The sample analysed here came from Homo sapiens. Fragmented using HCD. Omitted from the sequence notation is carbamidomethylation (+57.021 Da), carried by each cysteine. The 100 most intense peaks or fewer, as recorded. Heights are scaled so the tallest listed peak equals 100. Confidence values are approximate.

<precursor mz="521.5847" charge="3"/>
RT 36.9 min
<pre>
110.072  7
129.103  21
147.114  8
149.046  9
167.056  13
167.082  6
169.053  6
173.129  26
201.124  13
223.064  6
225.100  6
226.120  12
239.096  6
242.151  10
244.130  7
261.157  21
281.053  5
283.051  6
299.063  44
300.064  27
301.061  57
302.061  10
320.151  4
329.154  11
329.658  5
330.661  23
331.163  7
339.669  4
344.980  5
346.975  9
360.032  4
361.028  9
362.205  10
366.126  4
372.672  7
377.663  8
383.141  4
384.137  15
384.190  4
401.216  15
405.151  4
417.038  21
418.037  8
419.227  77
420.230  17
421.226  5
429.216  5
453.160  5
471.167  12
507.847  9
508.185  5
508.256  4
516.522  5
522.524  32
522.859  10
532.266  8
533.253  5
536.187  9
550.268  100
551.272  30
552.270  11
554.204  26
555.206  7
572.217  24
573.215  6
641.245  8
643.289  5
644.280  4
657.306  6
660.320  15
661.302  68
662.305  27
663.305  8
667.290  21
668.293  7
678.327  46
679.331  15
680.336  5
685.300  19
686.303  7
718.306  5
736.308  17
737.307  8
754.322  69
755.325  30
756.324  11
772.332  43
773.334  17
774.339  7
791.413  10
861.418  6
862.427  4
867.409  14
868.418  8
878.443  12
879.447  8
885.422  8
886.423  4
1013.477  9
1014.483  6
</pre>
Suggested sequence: MDHSTISLQMGTNK (prob. 0.99)
Precursor error: +6.0 ppm
Explained intensity: 70%
Source protein: Calponin-2 (CNN2, Q99439)
Order taken from the database: M1-H3
Peak labels: 110.072: imm(H), 129.103: y1-H2O, 147.114: y1, 173.129: internal IS-CO, 201.124: internal IS, 225.100: internal HS, 242.151: internal LQ, 244.130: y2-NH3, 261.157: y2, 330.661: y6-H2O++, 331.163: y6-H2O++ 13C, 339.669: y6++, 362.205: y3, 366.126: b3-H2O, 377.663: b7-H2O++, 384.137: b3, 401.216: y4-H2O, 419.227: y4, 420.230: y4 13C, 453.160: b4-H2O, 471.167: b4, 550.268: y5, 551.272: y5 13C, 552.270: y5 13C2, 554.204: b5-H2O, 555.206: b5-H2O 13C, 572.217: b5, 573.215: b5 13C, 643.289: b12-NH3++, 657.306: a6, 660.320: y6-H2O, 661.302: y6-NH3, 662.305: y6-NH3 13C, 663.305: y6-NH3 13C2, 667.290: b6-H2O, 668.293: b6-H2O 13C, 678.327: y6, 679.331: y6 13C, 680.336: y6 13C2, 685.300: b6, 686.303: b6 13C, 754.322: b7-H2O, 755.325: b7-H2O 13C, 756.324: b7-H2O 13C2, 772.332: b7, 773.334: b7 13C, 774.339: b7 13C2, 791.413: y7, 861.418: y8-NH3, 862.427: y8-NH3 13C, 867.409: b8-H2O, 868.418: b8-H2O 13C, 878.443: y8, 879.447: y8 13C, 885.422: b8, 886.423: b8 13C, 1013.477: b9, 1014.483: b9 13C